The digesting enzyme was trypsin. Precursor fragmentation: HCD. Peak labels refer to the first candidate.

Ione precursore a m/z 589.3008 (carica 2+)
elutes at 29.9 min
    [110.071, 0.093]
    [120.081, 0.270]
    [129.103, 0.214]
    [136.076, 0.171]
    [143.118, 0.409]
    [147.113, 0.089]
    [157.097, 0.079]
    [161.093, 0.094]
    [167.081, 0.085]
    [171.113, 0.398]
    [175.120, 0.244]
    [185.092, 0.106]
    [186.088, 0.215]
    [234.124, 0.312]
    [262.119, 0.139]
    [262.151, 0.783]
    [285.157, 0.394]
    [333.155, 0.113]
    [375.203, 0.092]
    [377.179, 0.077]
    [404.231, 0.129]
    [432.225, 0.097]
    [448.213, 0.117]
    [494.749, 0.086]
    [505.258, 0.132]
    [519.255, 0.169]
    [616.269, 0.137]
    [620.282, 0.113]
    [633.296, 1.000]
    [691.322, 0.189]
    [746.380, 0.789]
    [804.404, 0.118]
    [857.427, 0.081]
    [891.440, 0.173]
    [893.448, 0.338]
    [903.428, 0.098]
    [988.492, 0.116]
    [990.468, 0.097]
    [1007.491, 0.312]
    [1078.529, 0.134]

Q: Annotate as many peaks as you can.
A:
y6 633.296
y7 746.380
y2 262.151
a2 143.118
b2 171.113
b3 285.157
y8 893.448
internal NF-CO 234.124
y9 1007.491
immonium F 120.081
y1 175.120
internal AN 186.088
y5 519.255
internal NF 262.119
y6-NH3 616.269
y10 1078.529
a4 404.231
y4 448.213
internal ANF 333.155
y9-NH3 990.468
b4 432.225
internal NFI 375.203
y3 377.179

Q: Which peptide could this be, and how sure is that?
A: VANFINAADSR
Confidence: very high
Other candidates: n/a
Probable second peptide in the scan: TSPSLADAAMGR (2+), giving y5 505.258, y6 620.282, y7 691.322, y8 804.404, y9 891.440, y10 988.492